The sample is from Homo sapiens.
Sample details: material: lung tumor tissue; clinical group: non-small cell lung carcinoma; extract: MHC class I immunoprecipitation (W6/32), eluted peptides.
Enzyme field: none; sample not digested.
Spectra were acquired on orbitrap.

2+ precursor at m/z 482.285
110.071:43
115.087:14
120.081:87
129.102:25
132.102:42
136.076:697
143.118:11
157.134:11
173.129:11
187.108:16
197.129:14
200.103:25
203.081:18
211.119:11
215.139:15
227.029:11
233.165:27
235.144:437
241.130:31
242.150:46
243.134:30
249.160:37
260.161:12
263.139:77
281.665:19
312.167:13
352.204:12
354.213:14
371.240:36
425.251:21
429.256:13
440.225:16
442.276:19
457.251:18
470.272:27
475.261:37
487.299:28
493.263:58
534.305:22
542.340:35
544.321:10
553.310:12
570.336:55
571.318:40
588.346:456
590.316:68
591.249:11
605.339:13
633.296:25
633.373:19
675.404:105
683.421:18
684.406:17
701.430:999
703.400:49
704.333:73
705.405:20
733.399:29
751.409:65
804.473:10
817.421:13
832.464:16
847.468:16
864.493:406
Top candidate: VYITRAQL, near certain
Mods: none
Elemental formula: C44H74N12O12
Intensity explained: 77%
Backbone bonds with an ion: 7 of 7
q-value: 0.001
Protein match: Nucleus accumbens-associated protein 1 (NACC1, Q96RE7)
Protein positions: 377-384
Species: Homo sapiens
Order taken from the database: none
Peak identities: [(132.102, "y1"), (136.076, "Y immonium"), (197.129, "int. IT-H2O"), (200.103, "int. AQ"), (215.139, "int. IT"), (235.144, "a2"), (242.150, "y2-H2O"), (243.134, "y2-NH3"), (260.161, "y2"), (263.139, "b2"), (371.240, "int. ITR"), (442.276, "int. ITRA"), (457.251, "int. TRAQ"), (470.272, "y4-NH3"), (487.299, "y4"), (534.305, "int. YITR"), (570.336, "y5-H2O"), (571.318, "y5-NH3"), (588.346, "y5"), (633.373, "b5"), (683.421, "y6-H2O"), (684.406, "y6-NH3"), (701.430, "y6"), (804.473, "a7"), (832.464, "b7"), (847.468, "y7-NH3"), (864.493, "y7")]